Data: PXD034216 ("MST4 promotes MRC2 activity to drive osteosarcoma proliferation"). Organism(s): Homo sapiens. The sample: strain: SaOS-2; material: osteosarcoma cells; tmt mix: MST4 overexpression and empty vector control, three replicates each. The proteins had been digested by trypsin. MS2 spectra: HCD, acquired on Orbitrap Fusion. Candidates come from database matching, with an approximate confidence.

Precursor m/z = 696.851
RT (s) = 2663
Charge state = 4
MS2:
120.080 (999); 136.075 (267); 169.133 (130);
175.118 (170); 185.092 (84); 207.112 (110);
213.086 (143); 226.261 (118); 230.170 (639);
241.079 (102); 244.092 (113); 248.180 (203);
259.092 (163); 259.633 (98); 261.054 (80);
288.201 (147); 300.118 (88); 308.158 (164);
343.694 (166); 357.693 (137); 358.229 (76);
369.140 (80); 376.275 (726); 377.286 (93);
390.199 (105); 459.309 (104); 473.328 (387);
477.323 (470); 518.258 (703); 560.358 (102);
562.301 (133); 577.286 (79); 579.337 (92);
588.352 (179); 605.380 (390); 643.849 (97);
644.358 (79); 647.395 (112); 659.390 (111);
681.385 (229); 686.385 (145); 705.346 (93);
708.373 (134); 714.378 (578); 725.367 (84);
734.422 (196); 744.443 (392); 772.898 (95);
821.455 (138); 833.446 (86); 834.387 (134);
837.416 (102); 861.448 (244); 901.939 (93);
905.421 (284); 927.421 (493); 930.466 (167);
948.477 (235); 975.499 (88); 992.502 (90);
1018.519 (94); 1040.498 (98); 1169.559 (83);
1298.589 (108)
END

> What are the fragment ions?
136.075: immonium Y
230.170: intact tag
300.118: internal PDS
376.275: y1
473.328: y2
560.358: y3
562.301: b4
647.395: y4
725.367: b5
744.443: y5
927.421: b7
1040.498: b8
1169.559: b9
1298.589: b10

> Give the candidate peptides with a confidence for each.
(+229.16)-SASSYSDIEEIATPDSSAPSSPK(+229.16)
P(correct): 0.99

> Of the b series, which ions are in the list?
b4, b5, b7, b8, b9 and b10.

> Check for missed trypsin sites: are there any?
The peptide contains none.

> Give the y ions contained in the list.
y1, y2, y3, y4 and y5.

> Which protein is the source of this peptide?
Neuron navigator 1 (NAV1, Q8NEY1), residues 1233 to 1255.